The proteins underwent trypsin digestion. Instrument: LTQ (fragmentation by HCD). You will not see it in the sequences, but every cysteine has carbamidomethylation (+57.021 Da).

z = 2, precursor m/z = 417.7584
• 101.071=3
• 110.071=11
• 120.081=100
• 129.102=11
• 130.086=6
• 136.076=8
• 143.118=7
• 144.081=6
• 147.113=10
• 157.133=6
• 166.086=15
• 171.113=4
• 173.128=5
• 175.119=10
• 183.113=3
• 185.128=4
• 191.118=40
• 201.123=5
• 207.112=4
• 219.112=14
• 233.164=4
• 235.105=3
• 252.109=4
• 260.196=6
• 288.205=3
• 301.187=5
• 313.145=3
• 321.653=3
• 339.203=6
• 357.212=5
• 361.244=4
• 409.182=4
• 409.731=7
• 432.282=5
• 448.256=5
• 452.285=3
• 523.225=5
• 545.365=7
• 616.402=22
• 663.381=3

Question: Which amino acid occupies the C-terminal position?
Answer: K, lysine.

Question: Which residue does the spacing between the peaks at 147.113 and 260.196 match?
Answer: Gap of 113.083 observed, consistent with residue mass 113.084 for leucine or isoleucine (L/I).

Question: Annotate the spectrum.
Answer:
120.081 immonium F
129.102 y1-H2O+
130.086 y1-NH3+
147.113 y1+
157.133 int(AL-CO)
185.128 int(AL)
191.118 a2+
219.112 b2+
260.196 y2+
357.212 int(ALAT)
361.244 y3+
432.282 y4+
545.365 y5+
616.402 y6+

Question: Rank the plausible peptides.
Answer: AFALATIK
Estimated confidence: almost certain, 99%

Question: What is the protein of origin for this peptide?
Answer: Protein VACUOLELESS1 (VCL1, Q93VQ0), residues 753 to 760; number of other genes with the same peptide: 3.

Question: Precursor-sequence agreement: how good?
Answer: The m/z calculates to 417.7578, so the error is +1.4 ppm.

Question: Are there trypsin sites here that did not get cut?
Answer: It has none.

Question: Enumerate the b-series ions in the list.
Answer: b2.